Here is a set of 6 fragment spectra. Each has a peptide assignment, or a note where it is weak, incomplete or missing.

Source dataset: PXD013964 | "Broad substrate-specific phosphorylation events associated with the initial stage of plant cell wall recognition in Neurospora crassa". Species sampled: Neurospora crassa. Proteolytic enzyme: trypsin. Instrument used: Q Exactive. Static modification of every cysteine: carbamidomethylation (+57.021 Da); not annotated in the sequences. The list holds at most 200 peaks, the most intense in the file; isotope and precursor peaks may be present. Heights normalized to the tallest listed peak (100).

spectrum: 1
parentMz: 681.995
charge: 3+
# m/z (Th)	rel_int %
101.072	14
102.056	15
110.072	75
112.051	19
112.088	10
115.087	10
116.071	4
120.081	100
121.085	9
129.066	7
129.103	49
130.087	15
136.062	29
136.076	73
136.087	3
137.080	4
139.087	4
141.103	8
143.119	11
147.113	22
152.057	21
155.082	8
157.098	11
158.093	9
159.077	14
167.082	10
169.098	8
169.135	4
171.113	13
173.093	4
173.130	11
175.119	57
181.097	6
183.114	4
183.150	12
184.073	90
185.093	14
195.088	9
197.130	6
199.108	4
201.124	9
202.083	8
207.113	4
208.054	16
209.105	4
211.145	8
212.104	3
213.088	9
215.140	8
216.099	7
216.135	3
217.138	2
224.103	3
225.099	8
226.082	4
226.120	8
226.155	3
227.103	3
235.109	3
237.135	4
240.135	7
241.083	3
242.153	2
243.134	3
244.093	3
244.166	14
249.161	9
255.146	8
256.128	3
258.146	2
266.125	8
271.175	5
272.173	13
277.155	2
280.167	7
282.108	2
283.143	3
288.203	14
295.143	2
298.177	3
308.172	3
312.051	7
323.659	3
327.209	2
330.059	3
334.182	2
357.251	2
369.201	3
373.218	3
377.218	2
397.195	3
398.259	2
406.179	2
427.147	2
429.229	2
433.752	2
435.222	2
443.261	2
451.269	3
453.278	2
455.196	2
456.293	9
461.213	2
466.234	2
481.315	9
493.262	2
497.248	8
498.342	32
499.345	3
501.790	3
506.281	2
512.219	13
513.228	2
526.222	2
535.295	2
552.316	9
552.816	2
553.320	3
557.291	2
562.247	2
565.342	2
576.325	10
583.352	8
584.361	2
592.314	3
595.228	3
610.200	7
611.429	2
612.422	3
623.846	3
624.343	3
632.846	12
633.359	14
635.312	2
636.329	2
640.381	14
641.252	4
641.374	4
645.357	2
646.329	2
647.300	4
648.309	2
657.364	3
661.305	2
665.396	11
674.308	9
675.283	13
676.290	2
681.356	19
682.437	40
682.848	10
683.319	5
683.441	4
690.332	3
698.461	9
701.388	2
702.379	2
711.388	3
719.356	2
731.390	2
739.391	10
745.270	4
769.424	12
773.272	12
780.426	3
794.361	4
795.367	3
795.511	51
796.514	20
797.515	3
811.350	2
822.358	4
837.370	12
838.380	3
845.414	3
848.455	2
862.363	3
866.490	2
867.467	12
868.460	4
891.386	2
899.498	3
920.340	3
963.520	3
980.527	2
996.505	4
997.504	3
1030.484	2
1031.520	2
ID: RGNS[+79.9663]DYFSNQPSLPLIR, probability 98%
Elemental formula: C86H135N26O30P
Taxon: Neurospora crassa
Precursor neutral mass: 2042.963 Da
Assignments:
120.081  immonium F
136.076  immonium Y
175.119  y1
795.511  y7
498.342  y4
796.514  y7 M+1
101.072  immonium Q
288.203  y2
512.219  b5-98
675.283  b6-98
773.272  b6
112.088  immonium R-17
698.461  y6
158.093  y1-17
481.315  y4-17
121.085  immonium F M+1
280.167  internal PSL-18
610.200  b5
271.175  y2-17
137.080  immonium Y M+1
822.358  b14^2+
745.270  a6
499.345  y4 M+1
298.177  internal PSL
920.340  b7
797.515  y7 M+2
397.195  b4-98
676.290  b6-98 M+1
398.259  y7^2+
611.429  y5
455.196  b8-98^2+
453.278  y8-18^2+

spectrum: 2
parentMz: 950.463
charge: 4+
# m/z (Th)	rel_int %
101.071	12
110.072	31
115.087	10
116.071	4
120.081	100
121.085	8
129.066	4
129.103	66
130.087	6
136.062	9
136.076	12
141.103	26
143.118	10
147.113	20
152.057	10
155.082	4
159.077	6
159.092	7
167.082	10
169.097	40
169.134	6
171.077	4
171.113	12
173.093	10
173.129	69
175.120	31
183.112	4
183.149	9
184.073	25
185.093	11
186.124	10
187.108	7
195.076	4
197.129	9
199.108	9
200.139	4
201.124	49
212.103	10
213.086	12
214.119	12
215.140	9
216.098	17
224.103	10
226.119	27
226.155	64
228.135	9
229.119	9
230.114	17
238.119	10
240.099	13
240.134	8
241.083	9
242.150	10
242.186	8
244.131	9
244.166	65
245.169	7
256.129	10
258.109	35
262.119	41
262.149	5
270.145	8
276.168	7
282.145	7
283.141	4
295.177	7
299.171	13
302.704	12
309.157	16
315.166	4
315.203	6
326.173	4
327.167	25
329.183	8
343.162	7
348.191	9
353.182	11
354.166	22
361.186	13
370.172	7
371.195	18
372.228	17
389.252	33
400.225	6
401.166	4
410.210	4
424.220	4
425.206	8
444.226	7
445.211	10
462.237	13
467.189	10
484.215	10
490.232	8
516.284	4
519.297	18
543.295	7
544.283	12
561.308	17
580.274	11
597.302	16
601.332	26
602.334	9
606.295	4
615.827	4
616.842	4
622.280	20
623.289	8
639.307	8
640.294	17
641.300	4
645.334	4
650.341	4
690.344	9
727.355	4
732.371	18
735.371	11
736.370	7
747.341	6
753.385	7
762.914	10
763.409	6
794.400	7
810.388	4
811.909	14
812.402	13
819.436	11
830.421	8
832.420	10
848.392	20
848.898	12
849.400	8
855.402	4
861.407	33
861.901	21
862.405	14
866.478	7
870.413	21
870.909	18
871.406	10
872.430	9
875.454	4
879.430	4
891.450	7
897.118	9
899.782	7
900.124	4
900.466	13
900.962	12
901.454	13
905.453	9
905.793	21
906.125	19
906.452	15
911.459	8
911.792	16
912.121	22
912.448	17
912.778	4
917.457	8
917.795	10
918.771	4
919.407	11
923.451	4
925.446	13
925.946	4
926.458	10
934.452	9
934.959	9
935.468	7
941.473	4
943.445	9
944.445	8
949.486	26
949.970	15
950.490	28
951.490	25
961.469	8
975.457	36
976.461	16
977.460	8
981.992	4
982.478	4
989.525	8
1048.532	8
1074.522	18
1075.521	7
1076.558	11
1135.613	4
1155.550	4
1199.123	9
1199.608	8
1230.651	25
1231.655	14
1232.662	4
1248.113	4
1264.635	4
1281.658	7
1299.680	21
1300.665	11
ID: SIFNVESTTPAGTPASNNIFGAPKS[+79.9663]PGSGLSNVFGAPK, probability 85%; or anything else, probability 15%
Elemental formula: C165H257N44O57P
Taxon: Neurospora crassa
Precursor neutral mass: 3797.823 Da
Assignments:
120.081  immonium F
173.129  a2
129.103  y1-18
244.166  y2
226.155  y2-18
201.124  b2
861.407  b8-17
226.119  internal PAG
601.332  y6-17
327.167  internal TPAG
1230.651  y13
1299.680  y14-98
147.113  y1
371.195  internal TTPA
519.297  y5
230.114  internal AGT
372.228  y4
561.308  b5
597.302  internal PASNNI
862.405  b8-17 M+1
811.909  y16^2+
1231.655  y13 M+1
462.237  b4
361.186  internal FNV
900.466  y19-98^2+
900.962  y19-98^2+ M+1
544.283  b5-17
1076.558  y11
819.436  y8
445.211  b4-17
238.119  internal GTP-18
484.215  internal PASNN
212.103  internal AGT-18
256.129  internal GTP
762.914  y16-98^2+
690.344  b6
602.334  y6-17 M+1
348.191  b3
121.085  immonium F M+1
270.145  internal TPA
961.469  b9-18
989.525  y10
490.232  internal FNVE
444.226  b4-18
343.162  internal NVE
245.169  y2 M+1
543.295  b5-18
370.172  internal PASN
315.203  y3
130.087  y1-17
763.409  y16-98^2+ M+1
424.220  internal PAGTP
183.112  b2-18
650.341  y14-98^2+
315.166  internal LSN
1232.662  y13 M+2
615.827  y13^2+

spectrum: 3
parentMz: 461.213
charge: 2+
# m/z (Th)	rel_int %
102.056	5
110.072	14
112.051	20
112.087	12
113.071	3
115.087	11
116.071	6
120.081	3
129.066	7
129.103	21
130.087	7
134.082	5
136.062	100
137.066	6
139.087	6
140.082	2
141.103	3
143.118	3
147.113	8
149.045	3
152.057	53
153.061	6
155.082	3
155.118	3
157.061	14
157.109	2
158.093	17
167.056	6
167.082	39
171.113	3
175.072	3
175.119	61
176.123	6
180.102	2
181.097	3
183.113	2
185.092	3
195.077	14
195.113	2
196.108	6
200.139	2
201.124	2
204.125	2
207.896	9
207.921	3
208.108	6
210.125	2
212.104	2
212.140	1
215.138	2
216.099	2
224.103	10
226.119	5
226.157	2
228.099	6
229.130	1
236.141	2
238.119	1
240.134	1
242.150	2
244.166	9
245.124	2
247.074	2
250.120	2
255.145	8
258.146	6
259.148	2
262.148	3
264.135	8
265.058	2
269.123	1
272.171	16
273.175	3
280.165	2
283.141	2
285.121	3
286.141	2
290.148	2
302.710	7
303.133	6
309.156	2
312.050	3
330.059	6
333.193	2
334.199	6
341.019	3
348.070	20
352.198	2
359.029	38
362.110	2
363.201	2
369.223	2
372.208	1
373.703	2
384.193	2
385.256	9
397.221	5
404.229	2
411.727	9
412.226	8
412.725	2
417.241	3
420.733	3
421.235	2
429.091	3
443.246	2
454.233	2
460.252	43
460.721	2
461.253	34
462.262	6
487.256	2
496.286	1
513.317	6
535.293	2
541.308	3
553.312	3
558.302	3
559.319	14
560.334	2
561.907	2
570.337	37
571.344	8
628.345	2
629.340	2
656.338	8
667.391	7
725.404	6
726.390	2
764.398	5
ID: SS[+79.9663]PGQLPR, probability 65%; or S[+79.9663]SPGQLPR, probability 35%
Localization is not certain.
Taxon: Neurospora crassa
Precursor neutral mass: 920.411 Da
Assignments, taking the likeliest candidate:
175.119  y1
570.337  y5
158.093  y1-17
272.171  y2
157.061  b2-98
112.087  immonium R-17
385.256  y3
255.145  y2-17
571.344  y5 M+1
667.391  y6
513.317  y4
176.123  y1 M+1
334.199  y6^2+
553.312  y5-17
273.175  y2 M+1
157.109  y1-18
283.141  internal PGQ
496.286  y4-17

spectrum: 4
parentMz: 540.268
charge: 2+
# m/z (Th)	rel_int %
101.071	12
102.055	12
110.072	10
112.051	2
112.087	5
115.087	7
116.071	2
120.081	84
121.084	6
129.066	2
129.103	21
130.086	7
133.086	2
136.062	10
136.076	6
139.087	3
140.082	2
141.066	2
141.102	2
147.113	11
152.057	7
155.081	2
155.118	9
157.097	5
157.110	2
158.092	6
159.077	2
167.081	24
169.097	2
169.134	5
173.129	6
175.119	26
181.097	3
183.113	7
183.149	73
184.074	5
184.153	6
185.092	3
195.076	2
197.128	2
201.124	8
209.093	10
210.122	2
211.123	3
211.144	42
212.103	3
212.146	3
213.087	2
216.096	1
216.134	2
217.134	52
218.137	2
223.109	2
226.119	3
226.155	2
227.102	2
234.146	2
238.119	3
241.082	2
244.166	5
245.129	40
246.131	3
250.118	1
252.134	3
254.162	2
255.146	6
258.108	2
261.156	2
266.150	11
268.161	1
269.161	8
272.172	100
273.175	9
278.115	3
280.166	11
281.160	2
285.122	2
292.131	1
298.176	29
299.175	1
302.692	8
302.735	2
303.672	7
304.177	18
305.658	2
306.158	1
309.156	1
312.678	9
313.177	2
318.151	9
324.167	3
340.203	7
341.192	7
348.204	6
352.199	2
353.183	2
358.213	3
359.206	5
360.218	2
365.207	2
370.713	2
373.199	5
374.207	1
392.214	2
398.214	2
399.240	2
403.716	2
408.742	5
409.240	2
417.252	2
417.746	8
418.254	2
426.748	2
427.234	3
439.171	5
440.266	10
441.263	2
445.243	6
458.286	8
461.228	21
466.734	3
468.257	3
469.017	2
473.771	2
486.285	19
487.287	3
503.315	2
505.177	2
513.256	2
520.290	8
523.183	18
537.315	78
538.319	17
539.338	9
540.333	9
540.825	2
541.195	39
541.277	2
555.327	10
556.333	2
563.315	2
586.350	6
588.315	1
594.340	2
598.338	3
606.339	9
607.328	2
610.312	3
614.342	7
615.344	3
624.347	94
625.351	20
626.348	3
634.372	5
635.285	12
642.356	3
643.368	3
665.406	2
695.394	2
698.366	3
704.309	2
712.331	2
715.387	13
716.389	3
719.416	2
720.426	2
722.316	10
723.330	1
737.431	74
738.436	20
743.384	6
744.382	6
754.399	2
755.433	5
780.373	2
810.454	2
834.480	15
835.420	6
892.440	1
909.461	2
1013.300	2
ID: FPLSPVS[+79.9663]PR, probability 99%
Elemental formula: C47H75N12O15P
Taxon: Neurospora crassa
Precursor neutral mass: 1078.521 Da
Assignments:
272.172  y2
624.347  y6-98
120.081  immonium F
537.315  y5-98
737.431  y7-98
183.149  internal PL-28
217.134  a2
211.144  internal PL
245.129  b2
298.176  internal PLS
175.119  y1
167.081  internal SP-18
738.436  y7-98 M+1
625.351  y6-98 M+1
538.319  y5-98 M+1
834.480  y8-98
280.166  internal PLS-18
440.266  y4-98
318.151  y5^2+
312.678  y6-98^2+
273.175  y2 M+1
201.124  internal LS
269.161  y5-98^2+
417.746  y8-98^2+
183.113  internal LS-18
341.192  y3-98
340.203  b3-18
173.129  internal LS-28
255.146  y2-17
158.092  y1-17
184.153  internal PL-28 M+1
445.243  b4
121.084  immonium F M+1
157.097  internal SP-28
112.087  immonium R-17
439.171  y3
169.134  internal PV-28
427.234  b4-18
358.213  b3
212.146  internal PL M+1
466.734  y8^2+
185.092  internal SP
246.131  b2 M+1
218.137  a2 M+1
157.110  y1-18
313.177  y6-98^2+ M+1
704.309  y6-18
197.128  internal PV
417.252  a4
254.162  y2-18

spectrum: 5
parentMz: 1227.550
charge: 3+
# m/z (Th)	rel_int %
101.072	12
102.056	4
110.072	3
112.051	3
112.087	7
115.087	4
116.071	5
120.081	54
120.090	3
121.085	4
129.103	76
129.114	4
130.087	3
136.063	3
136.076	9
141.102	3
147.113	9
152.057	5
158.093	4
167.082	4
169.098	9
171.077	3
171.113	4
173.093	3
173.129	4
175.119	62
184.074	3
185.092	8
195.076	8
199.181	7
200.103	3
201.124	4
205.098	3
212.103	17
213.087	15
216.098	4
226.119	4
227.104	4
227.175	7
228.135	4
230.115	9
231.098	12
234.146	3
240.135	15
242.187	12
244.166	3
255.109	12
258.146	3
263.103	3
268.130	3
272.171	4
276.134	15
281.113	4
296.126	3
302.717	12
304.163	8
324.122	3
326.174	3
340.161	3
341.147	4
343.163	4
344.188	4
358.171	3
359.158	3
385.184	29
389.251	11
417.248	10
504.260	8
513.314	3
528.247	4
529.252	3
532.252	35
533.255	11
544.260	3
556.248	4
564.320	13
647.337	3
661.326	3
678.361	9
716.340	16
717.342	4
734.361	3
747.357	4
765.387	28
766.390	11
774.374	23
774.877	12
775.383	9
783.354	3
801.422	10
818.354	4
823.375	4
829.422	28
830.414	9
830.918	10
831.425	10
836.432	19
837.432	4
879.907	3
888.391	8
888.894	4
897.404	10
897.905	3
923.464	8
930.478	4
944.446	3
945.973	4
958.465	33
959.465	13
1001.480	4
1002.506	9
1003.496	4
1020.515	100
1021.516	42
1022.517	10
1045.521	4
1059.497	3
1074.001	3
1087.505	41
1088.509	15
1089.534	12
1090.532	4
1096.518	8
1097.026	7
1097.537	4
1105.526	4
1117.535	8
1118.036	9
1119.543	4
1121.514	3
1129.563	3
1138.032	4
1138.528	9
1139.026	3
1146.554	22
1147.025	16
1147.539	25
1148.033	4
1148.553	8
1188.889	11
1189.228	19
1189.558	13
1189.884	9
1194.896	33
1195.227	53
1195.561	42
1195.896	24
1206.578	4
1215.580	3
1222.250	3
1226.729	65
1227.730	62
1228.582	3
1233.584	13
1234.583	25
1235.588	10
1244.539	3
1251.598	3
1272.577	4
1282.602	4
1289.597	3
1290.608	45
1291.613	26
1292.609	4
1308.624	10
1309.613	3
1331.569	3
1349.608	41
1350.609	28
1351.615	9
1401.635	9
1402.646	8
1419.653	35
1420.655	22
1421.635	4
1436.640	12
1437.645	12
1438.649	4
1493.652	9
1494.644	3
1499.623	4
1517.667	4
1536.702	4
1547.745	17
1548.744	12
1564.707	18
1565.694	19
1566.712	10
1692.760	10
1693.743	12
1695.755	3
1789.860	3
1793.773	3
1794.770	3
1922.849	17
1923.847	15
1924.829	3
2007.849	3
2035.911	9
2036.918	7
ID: [+42.0106]-ADRFPSLEEFDSGAQTEIKEGSGS[+79.9663]PSASNFLER, probability 99%
Elemental formula: C154H235N42O61P
Taxon: Neurospora crassa
Precursor neutral mass: 3679.628 Da
Assignments:
1020.515  y9
175.119  y1
120.081  immonium F
1195.227  precursor-98^3+ M+1
1290.608  y13-98
1021.516  y9 M+1
1195.561  precursor-98^3+ M+2
1087.505  b9
1349.608  b11
1419.653  y14-98
532.252  b4
1194.896  precursor-98^3+
958.465  b8
385.184  b3
1350.609  b11 M+1
765.387  y6
829.422  b7
1291.613  y13-98 M+1
1234.583  b10
1195.896  precursor-98^3+ M+3
774.374  y15-98^2+
1420.655  y14-98 M+1
1146.554  y11-98
836.432  y7
1564.707  b14
212.103  internal QT-18
1922.849  b17
1547.745  y15-98
1147.025  b20^2+
716.340  b6
213.087  internal TE-18
1923.847  b17 M+1
1088.509  b9 M+1
240.135  internal KE-18
1233.584  y12-98
564.320  y4
959.465  b8 M+1
101.072  immonium Q
1437.645  b12 M+1
1548.744  y15-98 M+1
242.187  internal IK
774.877  y15-98^2+ M+1
1089.534  y10-98
1436.640  b12
231.098  internal TE
766.390  y6 M+1
533.255  b4 M+1
417.248  y3
897.404  b16^2+
1692.760  b15
1235.588  b10 M+1
830.918  y16-98^2+
831.425  y16-98^2+ M+1
1022.517  y9 M+2
1002.506  y9-18
1351.615  b11 M+2
1138.528  b20-17^2+
678.361  y5
2035.911  b18
1493.652  b13
775.383  y15-98^2+ M+2
230.115  internal QT
1118.036  y22-98^2+ M+1
504.260  a4
304.163  y2
923.464  y8
888.391  b16-18^2+
1117.535  y22-98^2+
185.092  internal PS
2036.918  b18 M+1
112.087  immonium R-17
717.342  b6 M+1
1536.702  a14
201.124  internal SL
167.082  internal PS-18
837.432  y7 M+1
341.147  internal QTE-18
888.894  b16-18^2+ M+1
102.056  immonium E
1090.532  y10-98 M+1
1003.496  y9-17
1517.667  y28-18^2+
1292.609  y13-98 M+2
121.085  immonium F M+1
216.098  internal SGA
823.375  y15^2+
1206.578  a10
1499.623  y14-18
945.973  y18-98^2+
1045.521  y20-98^2+
173.129  internal SL-28
129.114  immonium R
343.163  internal PSAS
1138.032  b20-18^2+
1438.649  b12 M+2
158.093  y1-17
930.478  a8
200.103  internal AQ
879.907  y16^2+
358.171  internal GAQT
359.158  internal QTE
897.905  b16^2+ M+1
544.260  b9^2+
263.103  internal FD
1139.026  b20-17^2+ M+1
1789.860  y17-98
1331.569  y12
1244.539  y11
1494.644  b13 M+1
258.146  internal KE
661.326  y5-17
1074.001  b19-17^2+
944.446  y17^2+

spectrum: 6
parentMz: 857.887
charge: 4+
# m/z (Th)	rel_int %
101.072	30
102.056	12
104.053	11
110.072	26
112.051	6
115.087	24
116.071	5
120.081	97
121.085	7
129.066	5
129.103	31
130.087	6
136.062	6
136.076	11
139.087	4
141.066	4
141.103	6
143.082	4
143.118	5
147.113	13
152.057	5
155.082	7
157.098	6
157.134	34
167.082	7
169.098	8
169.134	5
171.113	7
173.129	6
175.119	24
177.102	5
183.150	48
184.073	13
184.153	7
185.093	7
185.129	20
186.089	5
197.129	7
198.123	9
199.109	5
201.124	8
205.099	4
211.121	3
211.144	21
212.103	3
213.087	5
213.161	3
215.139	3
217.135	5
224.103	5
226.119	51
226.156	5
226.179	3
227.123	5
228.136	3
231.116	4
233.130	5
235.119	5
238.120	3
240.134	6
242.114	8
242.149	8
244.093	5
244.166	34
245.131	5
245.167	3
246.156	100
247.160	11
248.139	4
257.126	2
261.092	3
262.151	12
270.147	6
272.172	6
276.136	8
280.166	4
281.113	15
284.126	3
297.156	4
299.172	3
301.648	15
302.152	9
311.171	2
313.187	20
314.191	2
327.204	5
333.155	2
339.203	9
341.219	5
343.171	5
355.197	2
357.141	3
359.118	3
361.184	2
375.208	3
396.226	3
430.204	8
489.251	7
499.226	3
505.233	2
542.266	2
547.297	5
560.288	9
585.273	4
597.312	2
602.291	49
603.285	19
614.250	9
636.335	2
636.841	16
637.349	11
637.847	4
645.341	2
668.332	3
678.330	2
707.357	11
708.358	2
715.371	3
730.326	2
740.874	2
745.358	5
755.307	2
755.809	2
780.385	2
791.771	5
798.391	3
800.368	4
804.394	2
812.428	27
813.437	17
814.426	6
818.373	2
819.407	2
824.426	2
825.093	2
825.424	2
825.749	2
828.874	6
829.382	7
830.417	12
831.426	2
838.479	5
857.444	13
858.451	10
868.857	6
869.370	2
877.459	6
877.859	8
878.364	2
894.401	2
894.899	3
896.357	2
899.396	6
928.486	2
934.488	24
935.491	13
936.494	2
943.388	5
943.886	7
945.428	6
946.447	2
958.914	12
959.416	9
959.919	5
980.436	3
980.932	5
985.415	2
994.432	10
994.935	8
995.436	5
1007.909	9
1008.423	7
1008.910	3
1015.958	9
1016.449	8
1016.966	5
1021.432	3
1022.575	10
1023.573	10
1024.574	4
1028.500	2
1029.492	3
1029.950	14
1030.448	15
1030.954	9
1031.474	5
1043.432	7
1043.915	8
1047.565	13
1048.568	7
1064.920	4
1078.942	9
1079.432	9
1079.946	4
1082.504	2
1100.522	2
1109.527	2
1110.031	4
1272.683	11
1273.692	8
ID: ARSDS[+79.9663]DVADRNQGGSTGMEAAPQLGGLFAGGMPK, probability 75%; or ARS[+79.9663]DSDVADRNQGGSTGMEAAPQLGGLFAGGMPK, probability 10%; or anything else, probability 15%
Localization is not certain.
Taxon: Neurospora crassa
Precursor neutral mass: 3427.519 Da
Assignments, taking the likeliest candidate:
120.081  immonium F
244.166  y2
129.103  y1-18
101.072  immonium Q
934.488  y10
636.841  y13^2+
1030.448  b21-98^2+ M+1
1029.950  b21-98^2+
147.113  y1
935.491  y10 M+1
1047.565  y11
958.914  b19-98^2+
102.056  immonium E
104.053  immonium M
1272.683  y13
707.357  y7
994.432  b20-98^2+
339.203  internal PQL
1030.954  b21-98^2+ M+2
560.288  y6
1007.909  b19^2+
959.416  b19-98^2+ M+1
1078.942  b21^2+
614.250  b6-98
877.859  b17^2+
994.935  b20-98^2+ M+1
276.136  internal FAG
1273.692  y13 M+1
430.204  b4
829.382  b17-98^2+ M+1
121.085  immonium F M+1
1048.568  y11 M+1
943.886  b18^2+ M+1
489.251  y5
1043.432  b20^2+
868.857  b17-18^2+
828.874  b17-98^2+
130.087  y1-17
240.134  internal AAP
877.459  y9
899.396  b9-98
943.388  b18^2+
226.156  y2-18
186.089  internal AGG
343.171  internal ADR
341.219  internal LGGL
995.436  b20-98^2+ M+2
245.131  y5^2+
959.919  b19-98^2+ M+2
800.368  b16-98^2+
297.156  internal APQ
585.273  b11-98^2+
245.167  y2 M+1
211.121  b2-17
299.172  internal QLG
396.226  internal PQLG
499.226  b5-98
375.208  y3
228.136  internal LGG
894.899  b18-98^2+ M+1
333.155  internal FAGG
755.809  b14^2+ M+1
878.364  b17^2+ M+1
755.307  b14^2+
708.358  y7 M+1
936.494  y10 M+2
894.401  b18-98^2+